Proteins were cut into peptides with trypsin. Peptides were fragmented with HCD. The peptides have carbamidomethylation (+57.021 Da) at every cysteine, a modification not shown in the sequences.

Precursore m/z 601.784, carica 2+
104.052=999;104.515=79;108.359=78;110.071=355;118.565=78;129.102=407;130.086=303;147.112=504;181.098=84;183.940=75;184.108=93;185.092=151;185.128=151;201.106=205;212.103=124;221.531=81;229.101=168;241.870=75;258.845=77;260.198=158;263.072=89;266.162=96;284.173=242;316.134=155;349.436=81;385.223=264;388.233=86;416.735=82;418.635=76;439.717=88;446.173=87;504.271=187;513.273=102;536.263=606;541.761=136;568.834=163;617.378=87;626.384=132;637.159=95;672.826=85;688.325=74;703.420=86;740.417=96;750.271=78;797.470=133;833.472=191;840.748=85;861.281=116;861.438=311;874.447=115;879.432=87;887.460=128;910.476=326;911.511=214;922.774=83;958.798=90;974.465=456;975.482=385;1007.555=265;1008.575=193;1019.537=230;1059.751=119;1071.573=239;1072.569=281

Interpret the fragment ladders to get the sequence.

Since the precursor at m/z 601.784 has charge 2+, its neutral mass is 1201.553 Da.

y series, C-terminal end first, starting from the mass of water plus a proton (19.018):
y1 147.112: +128.094 = K
y2 284.173: +137.061 = H
y3 385.223: +101.050 = T
y4 513.273: +128.050 = Q
y6 740.417: +227.144 = a gap that could be A + R, or K + V, or L/I + N, or Q + V
y8 974.465: +234.048 = a gap that could be M(+15.99) + S
From the last y ion up to MH+: 228.10 = a gap that could be D + L/I, or E + V, or M + P, or N + N

b series from the N-terminal end, starting value H+ (1.007):
b2 229.101: +228.094 = a gap that could be D + L/I, or E + V, or M + P, or N + N
b3 316.134: +87.033 = S

b 316.134 plus y 740.417 differs from the neutral mass plus two protons by 147.02 = M(+15.99)

Result: [gap 228.094]SM[Oxidation][gap 227.144]QTHK, incomplete where a mass is shown.

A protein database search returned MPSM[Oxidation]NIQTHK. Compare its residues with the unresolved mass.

MP weighs 228.093, for the gap of 228.094.
NI weighs 227.127, for the gap of 227.144.
Whole peptide: calculated 1201.558 Da, measured 1201.553.

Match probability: 99%
Peak labels:
| m/z | ion |
|---|---|
| 104.052 | Imm-M |
| 110.071 | Imm-H |
| 129.102 | y1-H2O+ |
| 130.086 | y1-NH3+ |
| 147.112 | y1+ |
| 201.106 | a2+ |
| 229.101 | b2+ |
| 266.162 | y2-H2O+ |
| 284.173 | y2+ |
| 316.134 | b3+ |
| 385.223 | y3+ |
| 446.173 | internal PSM[Oxidation]N |
| 504.271 | y9-CH4SO++ |
| 513.273 | y4+ |
| 536.263 | y9++ |
| 740.417 | y6+ |
| 910.476 | y8-CH4SO+ |
| 974.465 | y8+ |